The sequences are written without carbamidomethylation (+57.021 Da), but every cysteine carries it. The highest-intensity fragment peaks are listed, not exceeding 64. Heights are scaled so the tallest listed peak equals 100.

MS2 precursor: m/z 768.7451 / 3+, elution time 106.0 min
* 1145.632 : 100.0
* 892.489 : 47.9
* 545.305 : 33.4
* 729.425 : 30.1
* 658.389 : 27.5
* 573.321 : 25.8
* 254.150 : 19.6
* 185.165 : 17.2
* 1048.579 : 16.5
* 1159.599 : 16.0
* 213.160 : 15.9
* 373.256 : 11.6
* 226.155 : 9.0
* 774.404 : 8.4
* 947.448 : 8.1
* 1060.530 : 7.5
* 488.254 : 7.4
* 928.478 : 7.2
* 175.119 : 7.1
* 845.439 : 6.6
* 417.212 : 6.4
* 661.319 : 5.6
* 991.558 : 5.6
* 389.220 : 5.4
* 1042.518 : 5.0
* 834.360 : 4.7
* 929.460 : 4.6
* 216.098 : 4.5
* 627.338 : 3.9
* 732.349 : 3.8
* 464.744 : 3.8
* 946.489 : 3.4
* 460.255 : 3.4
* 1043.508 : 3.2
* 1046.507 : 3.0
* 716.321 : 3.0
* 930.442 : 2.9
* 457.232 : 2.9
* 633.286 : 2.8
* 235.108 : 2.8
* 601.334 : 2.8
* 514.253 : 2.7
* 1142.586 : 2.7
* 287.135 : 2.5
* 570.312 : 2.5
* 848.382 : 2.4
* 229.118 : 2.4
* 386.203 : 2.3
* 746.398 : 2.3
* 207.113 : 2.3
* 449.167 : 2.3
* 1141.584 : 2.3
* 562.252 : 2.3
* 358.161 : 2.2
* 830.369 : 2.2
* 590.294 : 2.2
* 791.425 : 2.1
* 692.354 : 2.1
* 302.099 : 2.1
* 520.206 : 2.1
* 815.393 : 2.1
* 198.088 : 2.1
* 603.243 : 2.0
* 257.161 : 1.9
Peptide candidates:
1) IVIDEGFATNVPGVYAIGDVVR, probability 99%
Mass error: -1.2 ppm; Matched intensity: 85%; Protein match: Dihydrolipoyl dehydrogenase (EHO51_02715, A0A3G8M234); Measured neutral mass: 2303.213 Da
Marked peaks: {"y1 +R": 175.119, "y3 +VV": 373.256, "y5 +GD": 545.305, "y6 +I": 658.389, "y7 +A": 729.425, "y8 +Y": 892.489, "y9 +V": 991.558, "y10 +G": 1048.579, "y11 +P": 1145.632, "y11 2+": 573.321, "b2 +IV": 213.160, "b5 +IDE": 570.312, "b6 +G": 627.338, "b7 +F": 774.404, "b8 +A": 845.439, "b9 +T": 946.489, "b10 +N": 1060.530, "b11 +V": 1159.599, "y2-NH3": 257.161, "b9-H2O": 928.478, "b10-H2O": 1042.518, "b10-NH3": 1043.508, "b11-H2O": 1141.584, "a2": 185.165, "int TN-H2O": 198.088, "int YA-CO": 207.113, "int TN": 216.098, "int ID": 229.118, "int YA": 235.108, "int VPG": 254.150, "int ATN": 287.135, "int DEG": 302.099, "int IDE": 358.161, "int ATNV": 386.203, "int PGVY": 417.212, "int DEGF": 449.167, "int VIDE": 457.232, "int PGVYA": 488.254, "int PGVYAI": 601.334, "b11-H2O 13C": 1142.586}

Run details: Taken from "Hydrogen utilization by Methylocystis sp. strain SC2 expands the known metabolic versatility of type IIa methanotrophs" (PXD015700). Organism: Methylocystis hydrogenophila. Sample details: strain: SC2; material: cells. Proteolysis: trypsin. The mass spectrometer used for acquisition was Q Exactive.